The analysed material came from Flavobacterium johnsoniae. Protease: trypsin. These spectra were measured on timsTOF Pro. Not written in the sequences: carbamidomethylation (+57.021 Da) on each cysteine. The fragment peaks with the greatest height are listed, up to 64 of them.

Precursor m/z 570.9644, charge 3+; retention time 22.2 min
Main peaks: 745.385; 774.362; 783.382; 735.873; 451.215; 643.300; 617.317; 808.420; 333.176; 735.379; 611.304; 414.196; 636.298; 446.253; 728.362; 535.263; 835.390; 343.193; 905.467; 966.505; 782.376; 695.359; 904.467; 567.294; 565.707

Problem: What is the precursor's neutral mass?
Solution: 1709.871 Da; that is (m/z − 1.00728) times 3.

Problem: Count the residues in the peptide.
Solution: 16 residues in total.

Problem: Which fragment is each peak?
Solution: [(333.176, "y3 +GEK"), (446.253, "y4 +L"), (617.317, "y6 +GN"), (745.385, "y7 +Q"), (735.379, "y14++"), (343.193, "b3 +LQT"), (695.359, "b6 +THN"), (808.420, "b7 +L"), (966.505, "b9 +SA"), (728.362, "y7-NH3"), (567.294, "b11-H2O++"), (774.362, "b15-NH3++"), (414.196, "internal NLGE")]

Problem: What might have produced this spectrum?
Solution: LQTTHNLSAQGNLGEK [confident]

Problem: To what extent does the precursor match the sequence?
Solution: Calculation gives m/z 570.9638, hence an error of +1.0 ppm.

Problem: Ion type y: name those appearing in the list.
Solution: y3, y4, y6, y7 and y14.